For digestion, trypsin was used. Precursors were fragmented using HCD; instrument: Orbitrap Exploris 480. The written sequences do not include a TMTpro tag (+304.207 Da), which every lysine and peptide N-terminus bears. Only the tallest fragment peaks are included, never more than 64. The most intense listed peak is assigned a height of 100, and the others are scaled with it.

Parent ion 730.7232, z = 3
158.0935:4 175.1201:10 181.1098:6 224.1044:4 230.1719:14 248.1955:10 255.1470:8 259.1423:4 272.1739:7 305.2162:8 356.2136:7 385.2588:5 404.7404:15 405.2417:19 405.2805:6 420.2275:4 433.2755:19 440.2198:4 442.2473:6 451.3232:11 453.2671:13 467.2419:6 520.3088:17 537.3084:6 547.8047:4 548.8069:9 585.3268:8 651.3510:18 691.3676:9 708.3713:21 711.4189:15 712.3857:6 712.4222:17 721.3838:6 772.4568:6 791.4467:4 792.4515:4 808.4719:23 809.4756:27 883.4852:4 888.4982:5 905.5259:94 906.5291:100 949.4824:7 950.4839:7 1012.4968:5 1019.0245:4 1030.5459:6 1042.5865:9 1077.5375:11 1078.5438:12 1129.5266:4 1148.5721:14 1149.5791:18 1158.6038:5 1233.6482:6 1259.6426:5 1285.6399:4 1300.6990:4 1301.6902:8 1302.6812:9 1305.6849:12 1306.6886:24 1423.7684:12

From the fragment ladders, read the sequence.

Precursor m/z = 730.7232, charge = 3+, neutral mass = 2189.148 Da.

From the C-terminus, the y series, with water plus one proton (19.018) as its origin:
y1 175.1201: +156.1023 = R
y2 272.1739: +97.0538 = P
y3 385.2588: +113.0849 = L/I
y(n) 711.4189: +326.1601 = a stretch that the mass alone does not identify
y(n) 808.4719: +97.0530 = P
y(n) 905.5259: +97.0540 = P
y(n) 1042.5865: +137.0606 = H
Gap between the last y ion and the whole peptide (MH+): 1147.57 = a stretch that the mass alone does not identify

b ions, from the N-terminus, starting at a proton (1.007):
b1 433.2755: +432.2682 = Q with the terminal +304.21
b2 520.3088: +87.0333 = S
b3 651.3510: +131.0422 = M
b4 708.3713: +57.0203 = G
b(n) 949.4824: +241.1111 = a stretch that the mass alone does not identify
b(n) 1077.5375: +128.0551 = Q
b(n) 1148.5721: +71.0346 = A
b(n) 1285.6399: +137.0678 = H

The steps fix QSMG{241.1111}QAHPP{326.1601}LPR, where a mass stands for residues that they leave open. L = Leu or Ile.

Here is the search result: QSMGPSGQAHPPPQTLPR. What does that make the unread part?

PSG accounts for the 241.1111 gap (calc. 241.106).
PQT accounts for the 326.1601 gap (calc. 326.159).
Total: 2189.134 Da calculated, 2189.148 Da from the precursor.

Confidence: confident
Peak annotations: 158.0935 y(1)-NH3; 175.1201 y(1); 255.1470 y(2)-NH3; 272.1739 y(2); 305.2162 cleaved tag; 356.2136 y(6)++; 385.2588 y(3); 404.7404 y(7)++; 405.2805 a(1); 420.2275 int(PPPQ); 433.2755 b(1); 453.2671 y(8)++; 520.3088 b(2); 537.3084 int(PPQTL); 548.8069 y(10)-NH3++; 651.3510 b(3); 708.3713 b(4); 711.4189 y(6); 791.4467 y(7)-NH3; 808.4719 y(7); 888.4982 y(8)-NH3; 905.5259 y(8); 906.5291 y(8) isotope; 949.4824 b(7); 950.4839 b(7) isotope; 1042.5865 y(9); 1077.5375 b(8); 1078.5438 b(8) isotope; 1148.5721 b(9); 1149.5791 b(9) isotope; 1285.6399 b(10)